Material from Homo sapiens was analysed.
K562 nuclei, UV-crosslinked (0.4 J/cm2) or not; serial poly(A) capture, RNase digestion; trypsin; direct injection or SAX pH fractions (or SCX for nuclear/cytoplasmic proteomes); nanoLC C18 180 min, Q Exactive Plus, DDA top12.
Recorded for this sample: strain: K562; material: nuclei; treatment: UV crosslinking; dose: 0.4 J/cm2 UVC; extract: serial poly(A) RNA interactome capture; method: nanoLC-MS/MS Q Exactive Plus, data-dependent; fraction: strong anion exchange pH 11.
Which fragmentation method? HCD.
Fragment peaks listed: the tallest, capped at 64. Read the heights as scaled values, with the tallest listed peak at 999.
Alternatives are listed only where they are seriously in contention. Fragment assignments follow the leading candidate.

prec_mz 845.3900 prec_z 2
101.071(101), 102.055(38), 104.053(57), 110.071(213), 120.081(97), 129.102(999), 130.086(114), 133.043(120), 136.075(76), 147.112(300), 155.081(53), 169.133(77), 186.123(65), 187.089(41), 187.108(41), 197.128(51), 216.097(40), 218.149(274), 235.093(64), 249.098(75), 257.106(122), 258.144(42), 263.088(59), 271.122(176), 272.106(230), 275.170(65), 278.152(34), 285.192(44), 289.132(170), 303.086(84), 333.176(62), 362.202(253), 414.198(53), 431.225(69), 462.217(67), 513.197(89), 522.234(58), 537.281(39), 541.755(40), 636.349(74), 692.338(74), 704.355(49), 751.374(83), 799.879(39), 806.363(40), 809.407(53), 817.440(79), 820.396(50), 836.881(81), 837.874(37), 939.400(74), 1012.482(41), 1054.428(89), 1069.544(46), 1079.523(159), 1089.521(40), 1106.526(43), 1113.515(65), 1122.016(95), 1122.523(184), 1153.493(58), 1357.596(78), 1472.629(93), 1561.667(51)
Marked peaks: 102.06 -> immonium E; 120.08 -> immonium F; 129.10 -> y1-18; 130.09 -> y1-17; 147.11 -> y1; 186.12 -> b2; 218.15 -> y2; 333.18 -> y3; 462.22 -> y4; 537.28 -> b5; 541.76 -> b10-17^2+; 636.35 -> b6; 751.37 -> b7; 836.88 -> precursor-17^2+; 939.40 -> y8; 1012.48 -> b9; 1054.43 -> y9; 1153.49 -> y10; 1357.60 -> b12; 1472.63 -> b13; 1561.67 -> y14
Proposed peptides:
- KGFGFVDFNSEEDAK: 99%
Modifications: none
Elemental formula: C76H108N18O26
Monoisotopic mass: 1688.7682 Da
Error: -1.6 ppm
Explained intensity: 44%
Protein: Nucleolin (NCL, P19338)
Taxon: Homo sapiens
Precursor neutral mass: 1688.765 Da